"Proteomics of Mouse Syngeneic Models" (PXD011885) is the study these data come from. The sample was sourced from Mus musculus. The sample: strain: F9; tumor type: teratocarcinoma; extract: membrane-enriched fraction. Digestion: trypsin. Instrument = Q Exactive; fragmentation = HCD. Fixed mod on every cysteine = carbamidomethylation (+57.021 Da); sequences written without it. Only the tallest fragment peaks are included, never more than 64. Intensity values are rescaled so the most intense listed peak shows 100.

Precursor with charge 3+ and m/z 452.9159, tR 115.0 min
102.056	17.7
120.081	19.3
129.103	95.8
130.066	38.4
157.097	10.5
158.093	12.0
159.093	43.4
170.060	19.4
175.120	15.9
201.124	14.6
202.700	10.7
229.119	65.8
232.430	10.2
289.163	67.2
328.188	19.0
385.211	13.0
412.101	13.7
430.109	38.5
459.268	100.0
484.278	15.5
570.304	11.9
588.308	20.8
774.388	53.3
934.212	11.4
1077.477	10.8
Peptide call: GVVEVVWEGLGGR
Posterior probability: 0.99
Alternatives: nothing close
Calculated mass: 1355.7197 Da
Mass error: +4.5 ppm
Share of listed intensity explained: 77%
Bond coverage: 8 of 12
Protein match: Paralemmin-3 (Palm3, A2TJV2)
Position in protein: 282-294
Species: Mus musculus
Explained peaks: y1 +R 175.120, y3 +GG 289.163, y5 +GL 459.268, y6 +E 588.308, y7 +W 774.388, b2 +GV 157.097, b4 +VE 385.211, b5 +V 484.278, y1-NH3 158.093, y6-H2O 570.304, a2 129.103, int. VE-CO 201.124, int. VE 229.119, int. VVE 328.188, imm(E) 102.056, imm(W) 159.093